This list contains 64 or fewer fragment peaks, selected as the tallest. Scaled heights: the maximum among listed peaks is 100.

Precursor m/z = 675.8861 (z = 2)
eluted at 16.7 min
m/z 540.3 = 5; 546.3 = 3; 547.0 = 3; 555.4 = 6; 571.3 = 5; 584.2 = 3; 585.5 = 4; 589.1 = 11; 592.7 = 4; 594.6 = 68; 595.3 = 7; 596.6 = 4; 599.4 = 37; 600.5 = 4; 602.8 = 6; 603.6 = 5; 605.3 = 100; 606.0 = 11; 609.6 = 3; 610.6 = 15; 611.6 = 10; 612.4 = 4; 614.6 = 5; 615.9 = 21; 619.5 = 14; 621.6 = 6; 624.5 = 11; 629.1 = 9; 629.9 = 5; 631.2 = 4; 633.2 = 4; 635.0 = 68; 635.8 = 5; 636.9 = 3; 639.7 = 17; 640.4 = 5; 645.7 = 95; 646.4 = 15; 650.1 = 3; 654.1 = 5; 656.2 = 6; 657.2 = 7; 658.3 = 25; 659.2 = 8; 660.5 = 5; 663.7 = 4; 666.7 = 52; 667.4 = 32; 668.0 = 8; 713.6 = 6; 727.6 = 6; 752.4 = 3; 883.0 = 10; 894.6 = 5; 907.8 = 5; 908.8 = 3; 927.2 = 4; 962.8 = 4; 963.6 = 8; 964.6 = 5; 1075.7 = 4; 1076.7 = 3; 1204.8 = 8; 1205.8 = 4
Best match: unidentified
Measured neutral mass: 1349.758 Da

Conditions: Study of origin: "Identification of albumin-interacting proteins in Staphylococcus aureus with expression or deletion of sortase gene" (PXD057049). Sample from Staphylococcus aureus. Sample conditions: genotype: wild type; treatment: albumin bait; extract: albumin pull-down. Digested with trypsin. Tandem mass spectra were obtained on LTQ Orbitrap Elite by means of CID fragmentation. Fragment tolerance: 0.5 m/z.